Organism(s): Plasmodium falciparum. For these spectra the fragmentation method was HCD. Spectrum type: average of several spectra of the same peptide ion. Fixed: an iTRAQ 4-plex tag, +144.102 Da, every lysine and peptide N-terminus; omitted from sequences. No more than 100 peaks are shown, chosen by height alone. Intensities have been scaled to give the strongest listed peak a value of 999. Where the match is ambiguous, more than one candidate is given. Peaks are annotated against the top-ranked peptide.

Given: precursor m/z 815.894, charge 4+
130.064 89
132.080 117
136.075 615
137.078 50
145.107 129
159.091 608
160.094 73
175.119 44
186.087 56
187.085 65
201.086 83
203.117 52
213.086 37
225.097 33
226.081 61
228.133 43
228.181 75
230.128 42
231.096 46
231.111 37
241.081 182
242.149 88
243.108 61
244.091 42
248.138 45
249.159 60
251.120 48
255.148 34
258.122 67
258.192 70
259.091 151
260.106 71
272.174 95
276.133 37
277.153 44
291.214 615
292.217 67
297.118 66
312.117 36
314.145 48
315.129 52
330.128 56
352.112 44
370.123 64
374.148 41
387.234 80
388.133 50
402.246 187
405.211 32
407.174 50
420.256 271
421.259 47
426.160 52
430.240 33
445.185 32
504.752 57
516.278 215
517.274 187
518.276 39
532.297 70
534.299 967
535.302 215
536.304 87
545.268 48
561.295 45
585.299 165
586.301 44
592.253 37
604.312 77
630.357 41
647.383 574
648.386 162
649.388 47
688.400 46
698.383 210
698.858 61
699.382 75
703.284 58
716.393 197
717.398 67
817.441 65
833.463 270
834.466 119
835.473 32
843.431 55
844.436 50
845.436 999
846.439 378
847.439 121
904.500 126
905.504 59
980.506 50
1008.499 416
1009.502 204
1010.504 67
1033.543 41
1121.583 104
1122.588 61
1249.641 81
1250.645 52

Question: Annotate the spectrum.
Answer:
136.075,Y immonium
137.078,Y immonium isotope
145.107,intact tag
159.091,W immonium
160.094,W immonium isotope
186.087,NA internal
201.086,AE internal
226.081,NE-H2O internal
228.133,IN internal
230.128,AW-CO internal
231.096,EE-CO internal
241.081,EE-H2O internal
242.149,LQ internal
243.108,QN internal
244.091,NE internal
248.138,QF-CO internal
249.159,YL-CO internal
258.122,AW internal
258.192,b1+
259.091,EE internal
260.106,MQ internal
276.133,QF internal
277.153,YL internal
291.214,y1+
292.217,y1+ isotope
297.118,NAE-H2O internal
312.117,AEE-H2O internal
314.145,QNA internal
315.129,NAE internal
330.128,AEE internal
370.123,EEE-H2O internal
374.148,MQN internal
387.234,b2+
388.133,EEE internal
402.246,y2-H2O+
405.211,YLQ internal
407.174,QFM internal
420.256,y2+
421.259,y2+ isotope
445.185,MQNA internal
516.278,b3+
517.274,y7++
534.299,y3+
535.302,y3+ isotope
536.304,y3+ 2nd isotope
585.299,b4-H2O+
586.301,b4-H2O+ isotope
630.357,y4-NH3+
647.383,y4+
648.386,y4+ isotope
649.388,y4+ 2nd isotope
688.400,a5+
698.383,b5-H2O+
699.382,b5-H2O+ isotope
716.393,b5+
717.398,b5+ isotope
817.441,a6+
833.463,y5+
834.466,y5+ isotope
835.473,y5+ 2nd isotope
845.436,b6+
846.439,b6+ isotope
847.439,b6+ 2nd isotope
904.500,y6+
905.504,y6+ isotope
980.506,a7+
1008.499,b7+
1009.502,b7+ isotope
1010.504,b7+ 2nd isotope
1033.543,y7+
1121.583,b8+
1122.588,b8+ isotope
1249.641,b9+
1250.645,b9+ isotope

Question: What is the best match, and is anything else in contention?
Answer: {"LEESLEYLQFMQNAEEEEAWINEK": "high, 99%"}

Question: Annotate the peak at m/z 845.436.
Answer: What appears at m/z 845.436 is b6+, namely the first 6 residues (LEESLE), charge 1+.

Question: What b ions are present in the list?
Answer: b1, b2, b3, b5, b6, b7, b8 and b9.

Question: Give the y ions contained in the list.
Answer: y1, y2, y3, y4, y5, y6 and y7.